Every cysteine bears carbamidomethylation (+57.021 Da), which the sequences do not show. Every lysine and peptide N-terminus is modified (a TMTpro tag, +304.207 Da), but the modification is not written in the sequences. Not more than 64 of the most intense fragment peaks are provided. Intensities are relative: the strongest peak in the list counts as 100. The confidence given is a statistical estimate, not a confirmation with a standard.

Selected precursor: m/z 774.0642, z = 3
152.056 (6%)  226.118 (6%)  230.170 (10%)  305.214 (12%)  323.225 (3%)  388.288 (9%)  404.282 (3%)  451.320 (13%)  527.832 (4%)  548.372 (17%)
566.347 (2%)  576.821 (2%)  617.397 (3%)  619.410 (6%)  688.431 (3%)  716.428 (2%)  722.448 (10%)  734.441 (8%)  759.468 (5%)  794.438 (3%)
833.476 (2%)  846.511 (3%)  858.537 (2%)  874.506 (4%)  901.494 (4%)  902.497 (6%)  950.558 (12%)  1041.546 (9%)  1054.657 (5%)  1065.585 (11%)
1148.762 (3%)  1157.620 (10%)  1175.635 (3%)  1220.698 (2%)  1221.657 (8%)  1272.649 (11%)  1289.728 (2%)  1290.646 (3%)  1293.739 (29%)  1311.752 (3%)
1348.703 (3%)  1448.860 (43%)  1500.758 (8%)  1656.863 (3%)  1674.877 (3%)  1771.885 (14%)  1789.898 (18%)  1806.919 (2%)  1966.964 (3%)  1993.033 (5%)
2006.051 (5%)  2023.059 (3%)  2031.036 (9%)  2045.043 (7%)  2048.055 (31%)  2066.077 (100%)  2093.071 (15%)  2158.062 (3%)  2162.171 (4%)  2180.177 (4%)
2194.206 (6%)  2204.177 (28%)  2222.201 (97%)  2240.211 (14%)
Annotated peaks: y1 +K = 451.320, y2 +D = 566.347, y3 +R = 722.448, y5 +LD = 950.558, y6 +D = 1065.585, b1 +V = 404.282, b5 = 874.506, y9-H3PO4 = 1348.703, b8-H3PO4 = 1157.620, b9-H3PO4 = 1272.649, b11-H3PO4 = 1500.758, b12-H3PO4 = 1656.863, b13-H3PO4 = 1771.885, a5 = 846.511, whole tag = 305.214
Candidates, best first:
1. VGRQES(+79.97)VDDLDRDK - 99%
PTMs: phosphorylation on S6 | Theoretical neutral mass: 2319.1717 Da | Precursor error: -0.4 ppm | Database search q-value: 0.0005 | Protein: Microtubule-associated serine/threonine-protein kinase 4 (Mast4, Q811L6) | Protein positions: 1516-1529 | Taxon: Mus musculus | Order not fixed by the main ion series: G2-E5, S6-D8, L10-D11

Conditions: The sample was sourced from Mus musculus. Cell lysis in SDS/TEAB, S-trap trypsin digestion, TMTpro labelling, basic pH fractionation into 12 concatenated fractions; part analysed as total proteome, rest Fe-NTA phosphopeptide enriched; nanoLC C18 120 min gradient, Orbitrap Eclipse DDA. The sample: material: chondrocytes; extract: phosphopeptide enriched (Fe-NTA); fraction: 02. Peptides were generated by digestion with trypsin.